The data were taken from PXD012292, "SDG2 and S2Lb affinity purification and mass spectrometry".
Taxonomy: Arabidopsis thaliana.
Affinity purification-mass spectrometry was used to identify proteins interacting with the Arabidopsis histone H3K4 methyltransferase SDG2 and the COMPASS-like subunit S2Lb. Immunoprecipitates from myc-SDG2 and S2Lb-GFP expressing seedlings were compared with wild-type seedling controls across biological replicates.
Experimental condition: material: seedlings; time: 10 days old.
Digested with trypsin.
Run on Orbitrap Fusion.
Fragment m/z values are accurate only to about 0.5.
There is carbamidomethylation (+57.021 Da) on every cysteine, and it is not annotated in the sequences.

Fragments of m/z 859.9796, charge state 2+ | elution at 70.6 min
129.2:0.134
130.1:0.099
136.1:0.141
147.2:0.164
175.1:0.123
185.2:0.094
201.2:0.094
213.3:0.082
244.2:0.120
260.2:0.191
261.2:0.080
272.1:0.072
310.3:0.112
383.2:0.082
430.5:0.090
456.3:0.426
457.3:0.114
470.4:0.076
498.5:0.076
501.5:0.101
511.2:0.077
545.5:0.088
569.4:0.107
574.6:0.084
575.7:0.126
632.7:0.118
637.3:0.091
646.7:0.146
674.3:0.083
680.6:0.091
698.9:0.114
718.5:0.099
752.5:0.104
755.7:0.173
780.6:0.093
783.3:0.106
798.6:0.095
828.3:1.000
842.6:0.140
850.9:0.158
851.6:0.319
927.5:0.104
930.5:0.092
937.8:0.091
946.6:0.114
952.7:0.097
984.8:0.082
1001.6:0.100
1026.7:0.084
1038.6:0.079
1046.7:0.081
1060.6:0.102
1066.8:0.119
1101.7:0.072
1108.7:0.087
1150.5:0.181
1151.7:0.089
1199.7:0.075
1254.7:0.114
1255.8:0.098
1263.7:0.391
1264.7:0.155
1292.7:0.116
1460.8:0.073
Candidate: RFAGLSEIM(+15.99)EIPVLK
ID confidence: 0.99
Mass error: +0.6 ppm
Cleavages seen: 6 of 14
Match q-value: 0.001
From protein: Large ribosomal subunit protein bL31c (RPL31, Q9FWS4)
Protein positions: 112-126
Protein's organism: Arabidopsis thaliana
Neutral mass: 1717.945 Da
Explained peaks:
129.2:0.134 "a1 or y1-18"
130.1:0.099 "unknown"
136.1:0.141 "unknown"
147.2:0.164 "y1"
175.1:0.123 "unknown"
185.2:0.094 "unknown"
201.2:0.094 "unknown"
213.3:0.082 "unknown"
244.2:0.120 "unknown"
260.2:0.191 "y2"
261.2:0.080 "unknown"
272.1:0.072 "unknown"
310.3:0.112 "unknown"
383.2:0.082 "unknown"
430.5:0.090 "unknown"
456.3:0.426 "y4"
457.3:0.114 "y4 13C"
470.4:0.076 "unknown"
498.5:0.076 "unknown"
501.5:0.101 "unknown"
511.2:0.077 "b9^2"
545.5:0.088 "b5"
569.4:0.107 "y5"
574.6:0.084 "unknown"
575.7:0.126 "unknown"
632.7:0.118 "unknown"
637.3:0.091 "unknown"
646.7:0.146 "unknown"
674.3:0.083 "unknown"
680.6:0.091 "y6-18"
698.9:0.114 "unknown"
718.5:0.099 "unknown"
752.5:0.104 "unknown"
755.7:0.173 "unknown"
780.6:0.093 "unknown"
783.3:0.106 "unknown"
798.6:0.095 "unknown"
828.3:1.000 "y7-17"
842.6:0.140 "unknown"
850.9:0.158 "precursor-18^2"
851.6:0.319 "unknown"
927.5:0.104 "unknown"
930.5:0.092 "unknown"
937.8:0.091 "unknown"
946.6:0.114 "unknown"
952.7:0.097 "unknown"
984.8:0.082 "unknown"
1001.6:0.100 "unknown"
1026.7:0.084 "unknown"
1038.6:0.079 "unknown"
1046.7:0.081 "unknown"
1060.6:0.102 "unknown"
1066.8:0.119 "unknown"
1101.7:0.072 "unknown"
1108.7:0.087 "unknown"
1150.5:0.181 "b10"
1151.7:0.089 "b10 13C"
1199.7:0.075 "unknown"
1254.7:0.114 "unknown"
1255.8:0.098 "unknown"
1263.7:0.391 "b11"
1264.7:0.155 "b11 13C"
1292.7:0.116 "unknown"
1460.8:0.073 "unknown"